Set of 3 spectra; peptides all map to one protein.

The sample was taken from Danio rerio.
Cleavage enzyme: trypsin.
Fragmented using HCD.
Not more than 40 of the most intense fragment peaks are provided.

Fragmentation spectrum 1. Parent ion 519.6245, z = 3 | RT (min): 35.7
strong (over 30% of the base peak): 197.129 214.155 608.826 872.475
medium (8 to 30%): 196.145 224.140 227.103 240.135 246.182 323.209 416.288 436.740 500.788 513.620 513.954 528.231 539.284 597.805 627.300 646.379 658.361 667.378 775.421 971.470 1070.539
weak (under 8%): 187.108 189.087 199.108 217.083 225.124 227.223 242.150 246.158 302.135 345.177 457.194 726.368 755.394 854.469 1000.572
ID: QLVSEKPETEAVVK - confident
Fragment ions:
ion	m/z
y2	246.18
y4	416.29
y6	646.38
y7	775.42
y8	872.48
y8++	436.74
y9	1000.57
y9++	500.79
y11++	608.83
y12++	658.36
b2	242.15
y8-H2O	854.47
b2-H2O	224.14
b2-NH3	225.12
b3-H2O	323.21
b5-H2O	539.28
b6-H2O	667.38
b11-H2O++	597.81
a2	214.16
precursor-H2O+++	513.62
internal-VS	187.11
internal-SE-CO	189.09
internal-PE-CO	199.11
internal-SE	217.08
internal-PE	227.10
internal-TEA	302.14
internal-SEK	345.18
internal-PETE	457.19
internal-PETEA	528.23
internal-PETEAV	627.30
precursor-H2O+++ isotope	513.95

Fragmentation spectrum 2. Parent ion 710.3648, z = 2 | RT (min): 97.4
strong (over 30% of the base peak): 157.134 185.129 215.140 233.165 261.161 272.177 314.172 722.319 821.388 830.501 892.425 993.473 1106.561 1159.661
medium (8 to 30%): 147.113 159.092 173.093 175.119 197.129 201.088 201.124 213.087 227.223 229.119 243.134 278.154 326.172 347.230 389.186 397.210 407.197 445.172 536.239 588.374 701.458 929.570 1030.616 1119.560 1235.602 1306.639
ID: LAEITAVWEEMK - confident
Fragment ions:
ion	m/z
y1	147.11
y2	278.15
y3	407.20
y4	536.24
y5	722.32
y6	821.39
y7	892.43
y8	993.47
y9	1106.56
y10	1235.60
y11	1306.64
b2	185.13
b3	314.17
y3-H2O	389.19
a2	157.13
internal-TA	173.09
internal-IT-H2O	197.13
internal-AE	201.09
internal-IT	215.14
internal-EI	243.13
internal-WEE	445.17
immonium W	159.09

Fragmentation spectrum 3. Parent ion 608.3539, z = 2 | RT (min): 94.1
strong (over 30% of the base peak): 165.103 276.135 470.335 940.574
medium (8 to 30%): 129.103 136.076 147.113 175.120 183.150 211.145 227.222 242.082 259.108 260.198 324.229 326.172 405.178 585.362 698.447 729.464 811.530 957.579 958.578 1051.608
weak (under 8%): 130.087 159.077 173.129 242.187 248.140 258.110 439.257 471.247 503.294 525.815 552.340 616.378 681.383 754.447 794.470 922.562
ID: FQELLDPLLK - confident
Fragment ions:
ion	m/z
y1	147.11
y2	260.20
y4	470.34
y5	585.36
y6	698.45
y7	811.53
y8	940.57
b2	276.14
b3	405.18
y1-H2O	129.10
y1-NH3	130.09
y2-H2O	242.19
y8-H2O	922.56
y9-NH3	1051.61
y9-H2O++	525.82
b2-NH3	259.11
a2	248.14
internal-PL-CO	183.15
internal-PL	211.15
internal-QE	258.11
internal-PLL	324.23
internal-LDP	326.17
internal-LLDP	439.26
internal-ELLD	471.25

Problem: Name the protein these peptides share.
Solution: Spectrin beta chain (sptbn1, A0AB13A3L2).